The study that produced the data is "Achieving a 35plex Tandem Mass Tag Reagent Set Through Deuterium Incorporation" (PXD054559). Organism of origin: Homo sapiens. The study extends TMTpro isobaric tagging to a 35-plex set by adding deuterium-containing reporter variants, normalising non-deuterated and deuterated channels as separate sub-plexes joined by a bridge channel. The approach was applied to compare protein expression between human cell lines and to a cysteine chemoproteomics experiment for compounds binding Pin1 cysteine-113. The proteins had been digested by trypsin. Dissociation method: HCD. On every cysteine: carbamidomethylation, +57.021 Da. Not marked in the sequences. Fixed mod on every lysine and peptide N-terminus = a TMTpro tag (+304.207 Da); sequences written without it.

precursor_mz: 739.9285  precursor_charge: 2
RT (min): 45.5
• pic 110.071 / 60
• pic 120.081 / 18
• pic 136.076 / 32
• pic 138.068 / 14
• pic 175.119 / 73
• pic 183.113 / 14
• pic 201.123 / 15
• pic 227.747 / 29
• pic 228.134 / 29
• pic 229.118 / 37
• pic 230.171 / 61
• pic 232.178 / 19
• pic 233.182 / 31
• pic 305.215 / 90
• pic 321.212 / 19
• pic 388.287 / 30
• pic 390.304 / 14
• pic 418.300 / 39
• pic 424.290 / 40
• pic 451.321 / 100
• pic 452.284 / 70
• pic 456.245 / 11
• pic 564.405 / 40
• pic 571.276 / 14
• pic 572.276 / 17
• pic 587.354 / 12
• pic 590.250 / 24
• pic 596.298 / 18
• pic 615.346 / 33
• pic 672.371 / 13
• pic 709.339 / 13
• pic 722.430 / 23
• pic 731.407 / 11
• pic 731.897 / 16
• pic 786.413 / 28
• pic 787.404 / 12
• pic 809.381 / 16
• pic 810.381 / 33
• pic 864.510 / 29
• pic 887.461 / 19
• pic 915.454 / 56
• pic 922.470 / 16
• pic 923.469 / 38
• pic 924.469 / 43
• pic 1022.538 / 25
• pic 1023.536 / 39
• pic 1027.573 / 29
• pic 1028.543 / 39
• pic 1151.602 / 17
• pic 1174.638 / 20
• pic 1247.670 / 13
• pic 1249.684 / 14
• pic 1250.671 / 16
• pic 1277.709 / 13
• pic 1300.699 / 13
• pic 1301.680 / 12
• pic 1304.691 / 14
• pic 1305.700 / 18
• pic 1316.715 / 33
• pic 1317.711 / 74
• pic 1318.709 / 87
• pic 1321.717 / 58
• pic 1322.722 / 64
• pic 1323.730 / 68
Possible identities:
- FYGNELK (confidence 99%)
Modified residues: only the fixed ones
Theoretical neutral mass: 1477.8426 Da
Precursor error: -0.1 ppm
Cleavages seen: 6 of 6
Organism: Homo sapiens
Measured neutral mass: 1477.842 Da
Order not shown by the fragments: none
Fragment ions: 120.081 [immonium F]; 136.076 [immonium Y]; 305.215 [intact tag]; 424.290 [a1]; 451.321 [y1]; 452.284 [b1]; 564.405 [y2]; 587.354 [a2]; 615.346 [b2]; 672.371 [b3]; 786.413 [b4]; 864.510 [y5]; 887.461 [a5]; 915.454 [b5]; 1027.573 [y6]; 1028.543 [b6]